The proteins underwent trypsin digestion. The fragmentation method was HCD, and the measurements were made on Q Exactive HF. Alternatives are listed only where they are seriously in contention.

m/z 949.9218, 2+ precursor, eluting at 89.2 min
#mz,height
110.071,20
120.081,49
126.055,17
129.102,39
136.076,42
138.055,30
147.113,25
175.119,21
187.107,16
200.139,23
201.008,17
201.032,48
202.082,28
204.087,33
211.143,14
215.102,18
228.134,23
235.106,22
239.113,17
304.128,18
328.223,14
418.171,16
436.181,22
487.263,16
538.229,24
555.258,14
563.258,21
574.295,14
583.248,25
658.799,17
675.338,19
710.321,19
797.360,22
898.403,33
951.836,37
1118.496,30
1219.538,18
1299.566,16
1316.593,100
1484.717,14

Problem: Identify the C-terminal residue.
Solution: Lysine, i.e. K.

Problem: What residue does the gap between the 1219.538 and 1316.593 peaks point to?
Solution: Between the peaks lies a gap of 97.055, matching proline (P), for which the residue mass is 97.053.

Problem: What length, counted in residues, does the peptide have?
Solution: Residues: 16.

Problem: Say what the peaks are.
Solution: imm(F) at 120.081 | y1-H2O at 129.102 | imm(Y) at 136.076 | y1 at 147.113 | int. SN at 202.082 | b2 at 235.106 | b3-H2O at 304.128 | b4-H2O at 418.171 | b4 at 436.181 | a5 at 555.258 | y4 at 563.258 | b5 at 583.248 | y11++ at 658.799 | y5 at 710.321 | y6 at 797.360 | y7 at 898.403 | y9 at 1118.496 | y10 at 1219.538 | y11-NH3 at 1299.566 | y11 at 1316.593

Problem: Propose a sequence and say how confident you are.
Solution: FSSNFPTGYTSFC(cam)QQK
Probability correct: 99%